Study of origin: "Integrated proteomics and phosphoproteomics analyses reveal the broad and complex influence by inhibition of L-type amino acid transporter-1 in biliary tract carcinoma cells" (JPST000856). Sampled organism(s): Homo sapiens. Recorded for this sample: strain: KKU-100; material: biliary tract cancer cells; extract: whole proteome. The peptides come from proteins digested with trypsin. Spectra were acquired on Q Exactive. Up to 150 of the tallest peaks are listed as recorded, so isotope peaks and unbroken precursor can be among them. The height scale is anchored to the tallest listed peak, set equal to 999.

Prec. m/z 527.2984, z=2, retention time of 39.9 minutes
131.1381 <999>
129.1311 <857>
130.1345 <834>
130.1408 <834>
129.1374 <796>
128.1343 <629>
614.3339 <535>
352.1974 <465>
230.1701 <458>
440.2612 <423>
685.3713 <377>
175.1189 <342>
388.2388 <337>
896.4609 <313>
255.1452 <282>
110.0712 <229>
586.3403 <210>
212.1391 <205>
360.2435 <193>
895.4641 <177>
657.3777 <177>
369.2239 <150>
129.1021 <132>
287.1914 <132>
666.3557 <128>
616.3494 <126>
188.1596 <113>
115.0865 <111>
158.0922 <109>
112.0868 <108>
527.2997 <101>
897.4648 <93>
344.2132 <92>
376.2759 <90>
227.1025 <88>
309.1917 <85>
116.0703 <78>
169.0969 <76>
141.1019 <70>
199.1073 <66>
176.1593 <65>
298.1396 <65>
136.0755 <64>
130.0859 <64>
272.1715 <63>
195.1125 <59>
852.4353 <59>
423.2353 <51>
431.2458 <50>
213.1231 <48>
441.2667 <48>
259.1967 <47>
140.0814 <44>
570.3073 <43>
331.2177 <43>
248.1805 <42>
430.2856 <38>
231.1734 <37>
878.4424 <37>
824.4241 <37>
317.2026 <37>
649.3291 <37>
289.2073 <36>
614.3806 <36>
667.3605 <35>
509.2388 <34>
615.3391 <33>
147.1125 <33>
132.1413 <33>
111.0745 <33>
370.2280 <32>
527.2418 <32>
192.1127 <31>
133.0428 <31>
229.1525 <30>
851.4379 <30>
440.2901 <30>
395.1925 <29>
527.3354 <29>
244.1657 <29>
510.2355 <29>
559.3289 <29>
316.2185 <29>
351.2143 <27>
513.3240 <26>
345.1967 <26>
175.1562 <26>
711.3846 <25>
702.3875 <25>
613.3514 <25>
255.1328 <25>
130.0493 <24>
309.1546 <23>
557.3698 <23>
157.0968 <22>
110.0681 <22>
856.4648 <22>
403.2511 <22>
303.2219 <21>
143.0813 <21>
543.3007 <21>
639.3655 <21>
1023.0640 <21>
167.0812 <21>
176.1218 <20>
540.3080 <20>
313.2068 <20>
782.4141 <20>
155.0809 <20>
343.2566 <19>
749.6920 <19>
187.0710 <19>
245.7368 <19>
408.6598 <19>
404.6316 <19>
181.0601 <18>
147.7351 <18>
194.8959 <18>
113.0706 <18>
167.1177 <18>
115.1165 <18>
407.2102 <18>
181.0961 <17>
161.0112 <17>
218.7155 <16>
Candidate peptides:
- [TMT6plex]-GTPEAPPR (very strong)
Chemical formula: C43[13C]4H77N12[15N]O14
Calculated monoisotopic mass: 1052.5817 Da
Share of listed intensity explained: 73%
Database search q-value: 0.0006
Source protein: EH domain-binding protein 1-like protein 1 (EHBP1L1, Q8N3D4)
Order not fixed by the main ion series: P3-E4
Peak assignments: 175.1189 y1, 272.1715 y2, 369.2239 y3, 440.2612 y4, 666.3557 y6, 287.1914 b1, 388.2388 b2, 614.3339 b4, 685.3713 b5, 158.0922 y1-NH3, 255.1452 y2-NH3, 351.2143 y3-H2O, 352.1974 y3-NH3, 423.2353 y4-NH3, 649.3291 y6-NH3, 259.1967 a1, 360.2435 a2, 586.3403 a4, 657.3777 a5, 527.2997 p++, 141.1019 int. AP-CO, 167.1177 int. PP-CO, 169.0969 int. AP, 181.0961 int. TP-H2O, 195.1125 int. PP, 199.1073 int. TP, 227.1025 int. PE, 298.1396 int. PEA, 395.1925 int. PEAP, 112.0868 imm(R-NH3), 230.1701 tag ion, 128.1343 reporter ion, 129.1311 reporter ion, 129.1374 reporter ion, 130.1345 reporter ion, 130.1408 reporter ion, 131.1381 reporter ion, 132.1413 reporter ion iso1, 176.1218 y1 iso1, 231.1734 tag ion iso1, 370.2280 y3 iso1, 441.2667 y4 iso1, 615.3391 b4 iso1, 667.3605 y6 iso1